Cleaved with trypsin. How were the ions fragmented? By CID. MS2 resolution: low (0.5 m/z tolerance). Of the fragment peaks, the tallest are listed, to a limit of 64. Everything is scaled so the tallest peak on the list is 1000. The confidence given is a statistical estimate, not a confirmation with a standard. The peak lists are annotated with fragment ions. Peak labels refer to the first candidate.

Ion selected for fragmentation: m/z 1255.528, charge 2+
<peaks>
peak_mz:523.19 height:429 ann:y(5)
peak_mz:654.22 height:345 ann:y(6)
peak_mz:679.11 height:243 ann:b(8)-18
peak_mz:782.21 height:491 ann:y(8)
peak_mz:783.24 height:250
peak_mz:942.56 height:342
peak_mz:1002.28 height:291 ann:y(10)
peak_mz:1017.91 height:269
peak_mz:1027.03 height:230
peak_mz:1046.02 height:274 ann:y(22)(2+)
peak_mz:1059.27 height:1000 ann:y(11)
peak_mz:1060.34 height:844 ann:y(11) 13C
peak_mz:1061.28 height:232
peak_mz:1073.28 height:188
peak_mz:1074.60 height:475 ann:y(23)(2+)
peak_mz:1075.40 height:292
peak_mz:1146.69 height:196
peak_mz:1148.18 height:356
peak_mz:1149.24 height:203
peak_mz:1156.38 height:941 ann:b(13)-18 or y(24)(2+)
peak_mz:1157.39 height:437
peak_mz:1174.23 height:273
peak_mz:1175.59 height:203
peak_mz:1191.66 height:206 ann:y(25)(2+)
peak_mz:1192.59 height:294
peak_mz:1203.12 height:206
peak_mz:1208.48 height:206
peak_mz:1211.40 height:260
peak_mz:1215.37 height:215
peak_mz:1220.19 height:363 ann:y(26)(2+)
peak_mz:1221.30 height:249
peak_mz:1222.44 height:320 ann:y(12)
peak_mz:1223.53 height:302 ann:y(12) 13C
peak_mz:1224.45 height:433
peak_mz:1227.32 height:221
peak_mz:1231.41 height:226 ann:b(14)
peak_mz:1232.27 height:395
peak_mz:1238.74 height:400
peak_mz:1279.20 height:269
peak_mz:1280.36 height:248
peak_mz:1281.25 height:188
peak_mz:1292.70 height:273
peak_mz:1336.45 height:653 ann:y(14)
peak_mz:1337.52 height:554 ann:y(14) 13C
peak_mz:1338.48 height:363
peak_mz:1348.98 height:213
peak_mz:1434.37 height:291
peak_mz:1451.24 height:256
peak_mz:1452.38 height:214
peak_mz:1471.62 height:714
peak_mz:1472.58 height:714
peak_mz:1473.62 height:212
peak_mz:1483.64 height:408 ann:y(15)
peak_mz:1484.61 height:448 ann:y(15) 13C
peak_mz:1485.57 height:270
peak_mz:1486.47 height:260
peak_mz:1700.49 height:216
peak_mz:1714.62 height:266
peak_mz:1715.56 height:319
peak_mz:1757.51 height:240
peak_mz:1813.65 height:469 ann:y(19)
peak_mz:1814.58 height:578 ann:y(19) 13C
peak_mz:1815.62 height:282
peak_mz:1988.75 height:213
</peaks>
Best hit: AGAYGGGYGGSEFGGYGGYGAMGGAYR
Probability correct: 0.99
PTMs: none
Elemental formula: C111H148N30O36S
Theoretical neutral mass: 2509.0393 Da
Intensity explained: 44%
Bonds covered: 14 of 26
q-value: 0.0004
Order taken from the database: A3-Y4, G6-Y8, G9-E12, G18-Y19, G20-A21, G23-R27